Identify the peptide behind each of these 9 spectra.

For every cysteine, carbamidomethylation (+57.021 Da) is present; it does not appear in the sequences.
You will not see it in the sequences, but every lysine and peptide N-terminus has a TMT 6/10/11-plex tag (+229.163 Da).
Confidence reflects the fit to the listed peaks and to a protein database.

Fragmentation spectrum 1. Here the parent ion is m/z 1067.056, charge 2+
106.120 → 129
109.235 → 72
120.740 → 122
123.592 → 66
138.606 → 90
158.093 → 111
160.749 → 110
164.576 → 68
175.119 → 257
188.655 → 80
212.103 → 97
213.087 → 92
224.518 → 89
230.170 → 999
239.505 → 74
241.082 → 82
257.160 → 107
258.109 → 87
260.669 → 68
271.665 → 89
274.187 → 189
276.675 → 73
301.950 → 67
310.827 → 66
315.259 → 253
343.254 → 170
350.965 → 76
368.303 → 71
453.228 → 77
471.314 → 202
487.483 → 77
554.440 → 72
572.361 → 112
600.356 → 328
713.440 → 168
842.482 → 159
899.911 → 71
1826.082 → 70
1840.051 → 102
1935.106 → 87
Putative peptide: IQEIEEM[+15.9949]QAQTIAEVR
Posterior probability: 0.90
Could also be: n/a
Intensity explained: 57%
Labelled peaks: 175.119 is y1, 274.187 is y2, 343.254 is b1, 471.314 is b2, 600.356 is b3, 713.440 is b4, 842.482 is b5, 158.093 is y1-NH3, 257.160 is y2-NH3, 315.259 is a1, 572.361 is a3, 230.170 is cleaved tag

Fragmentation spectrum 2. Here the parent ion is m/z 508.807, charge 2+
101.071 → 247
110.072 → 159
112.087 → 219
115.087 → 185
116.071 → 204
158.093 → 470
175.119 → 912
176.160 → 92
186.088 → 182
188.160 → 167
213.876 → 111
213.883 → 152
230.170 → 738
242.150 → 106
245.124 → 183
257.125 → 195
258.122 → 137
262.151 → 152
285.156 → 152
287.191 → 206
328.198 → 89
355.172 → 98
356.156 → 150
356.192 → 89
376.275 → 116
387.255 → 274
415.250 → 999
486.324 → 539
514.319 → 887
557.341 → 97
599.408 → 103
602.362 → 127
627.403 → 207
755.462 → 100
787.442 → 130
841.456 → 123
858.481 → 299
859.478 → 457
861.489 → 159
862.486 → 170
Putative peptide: GQVLQSR
Posterior probability: 0.99
Could also be: n/a
Intensity explained: 64%
Labelled peaks: 175.119 is y1, 262.151 is y2, 602.362 is y5, 287.191 is b1, 415.250 is b2, 514.319 is b3, 627.403 is b4, 755.462 is b5, 158.093 is y1-NH3, 245.124 is y2-NH3, 387.255 is a2, 486.324 is a3, 599.408 is a4, 242.150 is internal LQ, 101.071 is Q immonium, 112.087 is R-NH3 immonium, 230.170 is cleaved tag

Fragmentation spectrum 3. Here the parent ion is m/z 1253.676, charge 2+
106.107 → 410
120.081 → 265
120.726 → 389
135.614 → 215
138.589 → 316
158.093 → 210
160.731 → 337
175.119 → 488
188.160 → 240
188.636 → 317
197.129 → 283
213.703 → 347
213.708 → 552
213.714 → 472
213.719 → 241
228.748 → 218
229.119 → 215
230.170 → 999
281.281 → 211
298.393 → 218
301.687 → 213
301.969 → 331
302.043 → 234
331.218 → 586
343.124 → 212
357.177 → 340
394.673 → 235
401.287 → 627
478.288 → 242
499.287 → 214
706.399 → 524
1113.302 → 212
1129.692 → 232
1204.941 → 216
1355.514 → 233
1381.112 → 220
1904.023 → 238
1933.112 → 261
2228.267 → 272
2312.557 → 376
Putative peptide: TFLDNLTELNMVEIQDIIR
Posterior probability: 0.90
Could also be: n/a
Intensity explained: 35%
Labelled peaks: 175.119 is y1, 401.287 is y3, 331.218 is b1, 478.288 is b2, 706.399 is b4, 158.093 is y1-NH3, 499.287 is y4-NH3, 357.177 is internal ELN, 120.081 is F immonium, 230.170 is cleaved tag

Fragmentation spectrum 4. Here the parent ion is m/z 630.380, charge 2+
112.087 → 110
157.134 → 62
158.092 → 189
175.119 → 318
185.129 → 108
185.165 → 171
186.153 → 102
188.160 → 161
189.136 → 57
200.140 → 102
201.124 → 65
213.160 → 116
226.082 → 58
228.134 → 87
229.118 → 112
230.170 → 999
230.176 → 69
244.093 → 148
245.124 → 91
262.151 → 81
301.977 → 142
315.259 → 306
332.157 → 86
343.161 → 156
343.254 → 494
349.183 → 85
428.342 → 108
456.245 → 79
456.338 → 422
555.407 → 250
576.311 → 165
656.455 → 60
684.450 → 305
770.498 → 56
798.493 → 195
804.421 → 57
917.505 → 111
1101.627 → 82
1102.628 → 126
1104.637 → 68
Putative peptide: LIVENLSSR
Posterior probability: 0.99
Could also be: n/a
Intensity explained: 85%
Labelled peaks: 175.119 is y1, 262.151 is y2, 349.183 is y3, 576.311 is y5, 804.421 is y7, 917.505 is y8, 343.254 is b1, 456.338 is b2, 555.407 is b3, 684.450 is b4, 798.493 is b5, 158.092 is y1-NH3, 245.124 is y2-NH3, 332.157 is y3-NH3, 315.259 is a1, 428.342 is a2, 656.455 is a4, 770.498 is a5, 185.165 is internal IV-CO, 200.140 is internal NL-CO, 201.124 is internal LS, 213.160 is internal IV, 226.082 is internal EN-H2O, 228.134 is internal NL, 229.118 is internal VE, 244.093 is internal EN, 343.161 is internal VEN, 456.245 is internal IVEN, 112.087 is R-NH3 immonium, 230.170 is cleaved tag

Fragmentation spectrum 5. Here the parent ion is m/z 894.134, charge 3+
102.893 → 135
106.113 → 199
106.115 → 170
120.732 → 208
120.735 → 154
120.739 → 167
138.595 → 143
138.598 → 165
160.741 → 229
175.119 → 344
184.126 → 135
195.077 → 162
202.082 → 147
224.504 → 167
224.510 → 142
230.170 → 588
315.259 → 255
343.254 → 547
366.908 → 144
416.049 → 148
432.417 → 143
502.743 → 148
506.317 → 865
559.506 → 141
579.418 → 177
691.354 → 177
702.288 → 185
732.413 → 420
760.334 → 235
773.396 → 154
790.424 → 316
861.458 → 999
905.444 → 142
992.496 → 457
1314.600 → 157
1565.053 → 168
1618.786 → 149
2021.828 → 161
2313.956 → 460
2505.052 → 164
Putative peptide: IYPEEMIQTGISAIDVMNSIAR
Posterior probability: 0.90
Could also be: n/a
Intensity explained: 53%
Labelled peaks: 175.119 is y1, 691.354 is y6, 790.424 is y7, 905.444 is y8, 343.254 is b1, 506.317 is b2, 732.413 is b4, 861.458 is b5, 992.496 is b6, 773.396 is y7-NH3, 315.259 is a1, 202.082 is internal NS, 230.170 is cleaved tag

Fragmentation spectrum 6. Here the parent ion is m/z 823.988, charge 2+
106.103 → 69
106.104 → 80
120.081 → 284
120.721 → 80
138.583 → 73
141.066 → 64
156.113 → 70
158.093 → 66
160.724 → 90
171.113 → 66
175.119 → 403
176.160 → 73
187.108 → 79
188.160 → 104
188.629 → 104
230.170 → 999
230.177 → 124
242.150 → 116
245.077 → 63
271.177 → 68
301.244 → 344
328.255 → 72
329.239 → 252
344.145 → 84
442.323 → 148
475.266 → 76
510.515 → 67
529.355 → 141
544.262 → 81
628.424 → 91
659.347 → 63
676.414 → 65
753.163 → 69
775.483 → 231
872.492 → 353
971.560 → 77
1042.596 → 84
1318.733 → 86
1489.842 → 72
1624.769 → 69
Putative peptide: VLSVEDVALGFIR
Posterior probability: 0.99
Could also be: n/a
Intensity explained: 75%
Labelled peaks: 175.119 is y1, 676.414 is y6, 775.483 is y7, 1318.733 is y12, 329.239 is b1, 442.323 is b2, 529.355 is b3, 628.424 is b4, 872.492 is b6, 971.560 is b7, 1042.596 is b8, 158.093 is y1-NH3, 271.177 is y2-NH3, 475.266 is y4-NH3, 301.244 is a1, 171.113 is internal VA, 187.108 is internal SV, 242.150 is internal ALG, 245.077 is internal ED, 344.145 is internal VED, 120.081 is F immonium, 230.170 is cleaved tag

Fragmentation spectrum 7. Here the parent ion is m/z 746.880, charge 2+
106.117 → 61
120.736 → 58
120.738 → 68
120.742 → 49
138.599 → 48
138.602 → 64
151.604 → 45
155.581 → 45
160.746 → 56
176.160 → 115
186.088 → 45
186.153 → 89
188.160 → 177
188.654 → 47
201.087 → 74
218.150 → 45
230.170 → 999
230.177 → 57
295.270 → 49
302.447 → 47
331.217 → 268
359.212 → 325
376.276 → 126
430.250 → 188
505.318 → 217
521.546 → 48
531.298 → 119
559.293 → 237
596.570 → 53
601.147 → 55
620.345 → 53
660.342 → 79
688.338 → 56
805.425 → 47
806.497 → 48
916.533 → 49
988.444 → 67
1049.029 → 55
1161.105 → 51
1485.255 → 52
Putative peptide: EAEEGQDEK
Posterior probability: 0.99
Could also be: n/a
Intensity explained: 63%
Labelled peaks: 376.276 is y1, 505.318 is y2, 620.345 is y3, 805.425 is y5, 359.212 is b1, 430.250 is b2, 559.293 is b3, 688.338 is b4, 988.444 is b7, 331.217 is a1, 531.298 is a3, 660.342 is a4, 230.170 is cleaved tag

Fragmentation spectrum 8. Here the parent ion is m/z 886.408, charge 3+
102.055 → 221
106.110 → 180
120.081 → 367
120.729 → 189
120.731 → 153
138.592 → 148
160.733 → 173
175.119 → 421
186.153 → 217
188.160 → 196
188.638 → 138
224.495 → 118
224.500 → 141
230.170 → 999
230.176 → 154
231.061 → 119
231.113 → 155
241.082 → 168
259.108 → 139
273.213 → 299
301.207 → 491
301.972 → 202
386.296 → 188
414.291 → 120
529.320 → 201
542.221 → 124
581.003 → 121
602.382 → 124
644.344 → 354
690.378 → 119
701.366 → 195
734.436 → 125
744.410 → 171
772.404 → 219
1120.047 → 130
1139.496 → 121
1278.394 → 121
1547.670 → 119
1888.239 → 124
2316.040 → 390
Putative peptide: AIDDGAEFDEEEEEDDSKR
Posterior probability: 0.90
Could also be: n/a
Intensity explained: 53%
Labelled peaks: 175.119 is y1, 734.436 is y4, 301.207 is b1, 414.291 is b2, 529.320 is b3, 644.344 is b4, 701.366 is b5, 772.404 is b6, 602.382 is y3-NH3, 273.213 is a1, 386.296 is a2, 744.410 is a6, 102.055 is E immonium, 120.081 is F immonium, 230.170 is cleaved tag

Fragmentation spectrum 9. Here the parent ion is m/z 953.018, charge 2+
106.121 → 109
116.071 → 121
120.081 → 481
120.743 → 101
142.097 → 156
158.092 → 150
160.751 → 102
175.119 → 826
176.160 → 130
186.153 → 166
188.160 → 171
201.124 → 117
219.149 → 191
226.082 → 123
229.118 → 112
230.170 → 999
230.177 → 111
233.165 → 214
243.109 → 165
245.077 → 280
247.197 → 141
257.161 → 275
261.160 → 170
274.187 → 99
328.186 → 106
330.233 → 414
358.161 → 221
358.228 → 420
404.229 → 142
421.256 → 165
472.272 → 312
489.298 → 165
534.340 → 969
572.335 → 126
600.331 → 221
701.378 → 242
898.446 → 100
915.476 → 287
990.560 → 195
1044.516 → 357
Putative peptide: QNQTVDELVDLFVR
Posterior probability: 0.99
Could also be: n/a
Intensity explained: 82%
Labelled peaks: 175.119 is y1, 274.187 is y2, 421.256 is y3, 534.340 is y4, 990.560 is y8, 358.228 is b1, 472.272 is b2, 600.331 is b3, 701.378 is b4, 915.476 is b6, 1044.516 is b7, 158.092 is y1-NH3, 257.161 is y2-NH3, 404.229 is y3-NH3, 898.446 is b6-NH3, 330.233 is a1, 572.335 is a3, 201.124 is internal TV, 229.118 is internal DL, 233.165 is internal LF-CO, 243.109 is internal NQ, 245.077 is internal DE, 261.160 is internal LF, 328.186 is internal LVD, 358.161 is internal DEL, 120.081 is F immonium, 230.170 is cleaved tag

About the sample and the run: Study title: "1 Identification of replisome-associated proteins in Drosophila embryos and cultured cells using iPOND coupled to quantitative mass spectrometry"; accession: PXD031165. The sample comes from Drosophila melanogaster. Conditions of this sample: material: whole embryos; time: 3-5 h after egg laying (post-MZT); extract: iPOND streptavidin pull-down of EdU-labelled nascent chromatin; multiplexed conditions: EdU pulse and thymidine chase replicates. Cleavage enzyme: trypsin. Fragmentation by HCD.